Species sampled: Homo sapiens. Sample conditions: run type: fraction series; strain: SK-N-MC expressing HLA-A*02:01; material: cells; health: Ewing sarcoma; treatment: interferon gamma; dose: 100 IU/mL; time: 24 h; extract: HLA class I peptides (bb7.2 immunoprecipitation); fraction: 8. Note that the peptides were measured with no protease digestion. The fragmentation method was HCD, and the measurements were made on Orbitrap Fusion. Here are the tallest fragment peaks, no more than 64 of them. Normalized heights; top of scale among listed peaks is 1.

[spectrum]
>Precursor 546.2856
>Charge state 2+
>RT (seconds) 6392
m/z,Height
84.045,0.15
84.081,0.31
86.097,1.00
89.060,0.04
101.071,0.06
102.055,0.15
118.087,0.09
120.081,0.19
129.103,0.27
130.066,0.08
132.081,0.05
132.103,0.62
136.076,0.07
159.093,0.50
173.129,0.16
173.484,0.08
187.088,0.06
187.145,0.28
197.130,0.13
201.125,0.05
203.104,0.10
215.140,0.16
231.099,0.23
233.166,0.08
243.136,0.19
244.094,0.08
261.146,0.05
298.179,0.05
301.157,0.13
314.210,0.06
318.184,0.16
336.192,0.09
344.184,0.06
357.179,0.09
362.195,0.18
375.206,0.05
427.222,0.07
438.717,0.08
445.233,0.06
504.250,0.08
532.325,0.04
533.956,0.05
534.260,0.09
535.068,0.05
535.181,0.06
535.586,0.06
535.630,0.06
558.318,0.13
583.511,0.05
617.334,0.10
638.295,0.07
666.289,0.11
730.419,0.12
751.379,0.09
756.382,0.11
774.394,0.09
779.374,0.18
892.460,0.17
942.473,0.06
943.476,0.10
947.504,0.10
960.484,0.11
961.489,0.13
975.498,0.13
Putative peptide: TLTEISEWL (probable)
Modified residues: none
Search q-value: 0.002
Taxon: Homo sapiens
Observed mass: 1090.557 Da
Order not fixed by the main ion series: T1-L2, T3-E4, S6-E7
Peaks accounted for: 132.103 (y1) | 318.184 (y2) | 534.260 (y4) | 215.140 (b2) | 445.233 (b4) | 558.318 (b5) | 774.394 (b7) | 197.130 (b2-H2O) | 298.179 (b3-H2O) | 427.222 (b4-H2O) | 756.382 (b7-H2O) | 942.473 (b8-H2O) | 187.145 (a2) | 173.129 (internal IS-CO) | 201.125 (internal IS) | 203.104 (internal TE-CO) | 231.099 (internal TE) | 243.136 (internal EI) | 344.184 (internal LTE) | 84.045 (Imm-E-H2O) | 86.097 (Imm-L/I) | 102.055 (Imm-E) | 159.093 (Imm-W)